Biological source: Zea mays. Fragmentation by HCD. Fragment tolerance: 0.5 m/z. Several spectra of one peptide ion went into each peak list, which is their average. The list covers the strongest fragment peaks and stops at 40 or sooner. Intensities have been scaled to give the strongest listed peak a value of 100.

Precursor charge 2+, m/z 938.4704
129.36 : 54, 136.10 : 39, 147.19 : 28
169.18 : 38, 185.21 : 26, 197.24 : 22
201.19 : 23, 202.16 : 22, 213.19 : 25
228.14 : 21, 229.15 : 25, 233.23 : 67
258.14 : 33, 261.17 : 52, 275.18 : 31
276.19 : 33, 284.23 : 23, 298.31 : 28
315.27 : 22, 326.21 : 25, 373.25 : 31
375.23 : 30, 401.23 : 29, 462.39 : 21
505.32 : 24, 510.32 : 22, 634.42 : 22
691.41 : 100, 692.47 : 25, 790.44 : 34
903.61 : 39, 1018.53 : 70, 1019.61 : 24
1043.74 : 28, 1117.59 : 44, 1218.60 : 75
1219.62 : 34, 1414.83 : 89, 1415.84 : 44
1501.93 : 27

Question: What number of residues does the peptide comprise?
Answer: Length: 17 residues.

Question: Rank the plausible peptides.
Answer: FLNSPVTVDLVGEDDQK
Probability: 99%

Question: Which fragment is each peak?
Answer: 147.19 = y1; 233.23 = a2; 261.17 = b2; 275.18 = y2; 373.25 = y3-NH3; 375.23 = b3; 462.39 = b4; 505.32 = y4; 634.42 = y5; 691.41 = y6; 692.47 = y6+i; 790.44 = y7; 903.61 = y8; 1018.53 = y9; 1019.61 = y9+i; 1117.59 = y10; 1218.60 = y11; 1219.62 = y11+i; 1414.83 = y13; 1415.84 = y13+i; 1501.93 = y14

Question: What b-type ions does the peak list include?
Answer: b2, b3 and b4.

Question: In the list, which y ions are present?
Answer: y1, y2, y4, y5, y6, y7, y8, y9, y10, y11, y13 and y14.

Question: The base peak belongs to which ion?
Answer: Identity of m/z 691.41: y6 - the last 6 residues (GEDDQK), charge 1+.

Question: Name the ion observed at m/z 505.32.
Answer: Identity of m/z 505.32: y4 - the last 4 residues (DDQK), charge 1+.